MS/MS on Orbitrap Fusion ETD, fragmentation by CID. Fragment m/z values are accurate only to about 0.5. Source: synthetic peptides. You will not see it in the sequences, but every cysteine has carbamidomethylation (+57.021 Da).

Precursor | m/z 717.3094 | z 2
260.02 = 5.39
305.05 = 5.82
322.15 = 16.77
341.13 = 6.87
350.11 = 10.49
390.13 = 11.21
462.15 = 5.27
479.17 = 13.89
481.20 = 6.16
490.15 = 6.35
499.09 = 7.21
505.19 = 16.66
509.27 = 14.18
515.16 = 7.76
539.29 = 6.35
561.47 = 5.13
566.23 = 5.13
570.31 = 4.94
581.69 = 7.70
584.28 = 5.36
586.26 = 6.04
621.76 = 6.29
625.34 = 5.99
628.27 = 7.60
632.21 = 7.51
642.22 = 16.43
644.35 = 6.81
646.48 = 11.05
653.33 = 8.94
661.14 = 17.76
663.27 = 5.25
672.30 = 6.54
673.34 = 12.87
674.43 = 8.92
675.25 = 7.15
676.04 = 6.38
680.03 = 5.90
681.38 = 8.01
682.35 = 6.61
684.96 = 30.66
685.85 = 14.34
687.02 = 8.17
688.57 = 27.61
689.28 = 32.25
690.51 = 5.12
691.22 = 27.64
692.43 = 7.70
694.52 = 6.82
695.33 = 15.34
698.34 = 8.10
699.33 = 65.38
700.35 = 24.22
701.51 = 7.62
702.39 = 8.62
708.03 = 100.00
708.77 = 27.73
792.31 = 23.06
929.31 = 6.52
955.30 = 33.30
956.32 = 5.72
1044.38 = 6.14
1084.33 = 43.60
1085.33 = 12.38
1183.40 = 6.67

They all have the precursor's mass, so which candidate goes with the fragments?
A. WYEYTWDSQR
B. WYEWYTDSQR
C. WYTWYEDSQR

A.

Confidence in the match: firm
Annotation:
390.13: y3
505.19: y4
691.22: y5
792.31: y6
955.30: y7
1084.33: y8
350.11: b2
479.17: b3
642.22: b4
929.31: b6
1044.38: b7
673.34: y5-H2O
462.15: b3-NH3
322.15: a2
708.03: parent-H2O 2+
956.32: y7 iso1
1085.33: y8 iso1